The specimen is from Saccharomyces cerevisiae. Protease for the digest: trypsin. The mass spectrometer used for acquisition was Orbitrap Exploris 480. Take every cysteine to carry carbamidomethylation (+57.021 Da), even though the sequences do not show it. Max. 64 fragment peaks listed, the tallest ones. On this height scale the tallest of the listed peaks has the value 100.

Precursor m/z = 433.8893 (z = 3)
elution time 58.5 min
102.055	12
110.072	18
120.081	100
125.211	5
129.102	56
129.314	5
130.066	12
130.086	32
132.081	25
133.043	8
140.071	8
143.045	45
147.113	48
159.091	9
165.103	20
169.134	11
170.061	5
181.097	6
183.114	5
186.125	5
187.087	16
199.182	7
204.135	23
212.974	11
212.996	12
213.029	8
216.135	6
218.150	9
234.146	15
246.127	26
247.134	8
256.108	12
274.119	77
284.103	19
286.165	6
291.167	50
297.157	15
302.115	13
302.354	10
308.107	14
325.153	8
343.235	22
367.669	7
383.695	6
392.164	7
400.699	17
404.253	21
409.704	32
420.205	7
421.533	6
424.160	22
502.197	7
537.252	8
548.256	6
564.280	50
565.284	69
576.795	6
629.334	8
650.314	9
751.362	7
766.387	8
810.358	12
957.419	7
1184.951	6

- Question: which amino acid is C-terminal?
  Lysine, K.

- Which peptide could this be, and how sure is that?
  #1 FCIIHGNDPVK (prob. 99%)

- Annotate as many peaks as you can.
  110.072 is Imm-H; 120.081 is Imm-F; 129.102 is y1-H2O; 130.086 is y1-NH3; 133.043 is Imm-C(cam); 147.113 is y1; 308.107 is b2; 343.235 is y3; 383.695 is y7 2+; 424.160 is internal-HGND; 576.795 is y10 2+; 629.334 is y6; 766.387 is y7; 957.419 is b8

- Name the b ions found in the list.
  b2 and b8.

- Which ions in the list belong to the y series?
  y1, y3, y6, y7 and y10.

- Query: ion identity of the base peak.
  At m/z 120.081: Imm-F, corresponding to the immonium ion of phenylalanine.

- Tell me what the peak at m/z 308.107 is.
  m/z 308.107 is due to b2, that is, the first 2 residues (FC), charge 1+.